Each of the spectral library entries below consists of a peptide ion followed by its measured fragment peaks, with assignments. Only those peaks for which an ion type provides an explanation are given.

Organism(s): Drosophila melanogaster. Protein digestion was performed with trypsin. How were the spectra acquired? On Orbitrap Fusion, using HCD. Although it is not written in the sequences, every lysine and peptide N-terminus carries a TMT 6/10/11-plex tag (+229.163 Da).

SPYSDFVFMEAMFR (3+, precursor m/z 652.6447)
> (120.081 64) imm F
> (136.075 3) imm Y
> (158.092 3) y1-NH3
> (175.119 11) y1
> (201.087 2) int. EA
> (203.066 2) int. SD
> (219.149 4) int. FV-CO
> (230.170 6) intact tag
> (233.095 1) int. ME-CO
> (247.143 2) int. FV
> (251.121 12) int. FM-CO
> (261.090 5) int. ME
> (279.115 6) int. FM
> (289.207 3) a1
> (305.160 10) y2-NH3
> (314.116 1) int. MEA-H2O
> (317.201 16) b1
> (322.186 5) y2
> (332.127 8) int. MEA
> (348.154 1) int. PYS
> (408.158 4) int. FME
> (414.254 2) b2
> (436.200 4) y3-NH3
> (453.227 6) y3
> (463.181 3) int. PYSD
> (479.195 4) int. FMEA
> (507.238 2) y4-NH3
> (524.264 22) y4
> (549.322 3) a3
> (577.317 10) b3
> (635.296 2) y5-H2O
> (636.354 2) a4
> (646.338 3) b4-H2O
> (664.349 6) b4
> (761.365 3) b5-H2O
> (779.376 100) b5
> (784.346 23) y6
> (898.449 9) a6
> (926.444 37) b6
> (931.414 35) y7
> (997.517 3) a7
> (1025.512 12) b7
> (1030.483 5) y8
> (1172.579 2) b8
> (1173.583 2) b8 M+1
Probability: 99%

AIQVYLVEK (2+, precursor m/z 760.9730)
> (136.076 4) imm Y
> (200.139 2) int. QV-CO
> (228.134 3) int. QV
> (230.170 92) intact tag
> (242.150 7) int. IQ
> (249.160 1) int. YL-CO
> (263.139 3) int. VY
> (273.212 30) a1
> (277.154 3) int. YL
> (301.207 80) b1
> (341.218 5) int. IQV
> (359.249 1) y1-NH3
> (376.223 4) int. VYL
> (376.275 51) y1
> (386.296 22) a2
> (391.197 5) int. QVY
> (414.291 57) b2
> (487.307 4) y2-H2O
> (504.282 5) int. IQVY
> (505.318 47) y2
> (514.355 14) a3
> (542.350 100) b3
> (604.387 41) y3
> (613.423 15) a4
> (641.418 61) b4
> (717.471 35) y4
> (751.971 3) precursor-H2O(2+)
> (752.464 6) precursor-NH3(2+)
> (776.487 8) a5
> (787.454 1) b5-NH3
> (804.482 56) b5
> (862.523 1) y5-H2O
> (880.534 51) y5
> (889.571 5) a6
> (900.539 1) b6-NH3
> (917.566 41) b6
> (979.603 24) y6
> (988.640 2) a7
> (1016.634 21) b7
> (1089.650 2) y7-H2O
> (1090.635 6) y7-NH3
> (1107.661 18) y7
> (1145.677 10) b8
> (1220.745 10) y8
Probability: 99%